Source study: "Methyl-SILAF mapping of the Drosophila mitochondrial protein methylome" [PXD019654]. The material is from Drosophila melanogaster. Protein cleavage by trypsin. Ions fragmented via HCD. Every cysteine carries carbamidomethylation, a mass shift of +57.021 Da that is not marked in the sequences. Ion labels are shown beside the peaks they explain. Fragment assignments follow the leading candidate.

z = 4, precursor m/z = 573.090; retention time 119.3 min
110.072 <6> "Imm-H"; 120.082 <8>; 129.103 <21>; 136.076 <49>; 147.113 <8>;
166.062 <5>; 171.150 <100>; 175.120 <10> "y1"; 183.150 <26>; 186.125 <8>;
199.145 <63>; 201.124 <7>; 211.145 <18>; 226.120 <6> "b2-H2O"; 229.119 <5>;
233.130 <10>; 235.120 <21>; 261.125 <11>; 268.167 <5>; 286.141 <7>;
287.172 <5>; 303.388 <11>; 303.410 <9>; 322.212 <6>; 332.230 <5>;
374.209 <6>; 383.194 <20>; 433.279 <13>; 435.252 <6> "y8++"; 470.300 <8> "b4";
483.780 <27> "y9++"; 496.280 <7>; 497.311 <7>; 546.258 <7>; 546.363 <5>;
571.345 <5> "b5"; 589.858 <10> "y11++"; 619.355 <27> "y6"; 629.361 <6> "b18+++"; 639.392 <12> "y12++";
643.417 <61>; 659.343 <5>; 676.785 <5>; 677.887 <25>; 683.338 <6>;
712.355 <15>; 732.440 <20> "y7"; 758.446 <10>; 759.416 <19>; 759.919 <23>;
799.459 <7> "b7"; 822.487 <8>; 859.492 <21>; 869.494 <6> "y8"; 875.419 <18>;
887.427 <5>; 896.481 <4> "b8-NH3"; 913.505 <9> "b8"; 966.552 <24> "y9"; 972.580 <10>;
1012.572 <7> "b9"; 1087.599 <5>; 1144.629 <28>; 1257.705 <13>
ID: DKLLTLDNVVVLPHIGSATKR
Chance of being right: 0.99
Molecular formula: C102H177N29O30
Calculated monoisotopic mass: 2288.3216 Da
Bond coverage: 12 of 20
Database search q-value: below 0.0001
Neutral mass: 2288.331 Da
Order taken from the database: D1-L4, L6-D7, V11-L12, G16-A18, T19-K20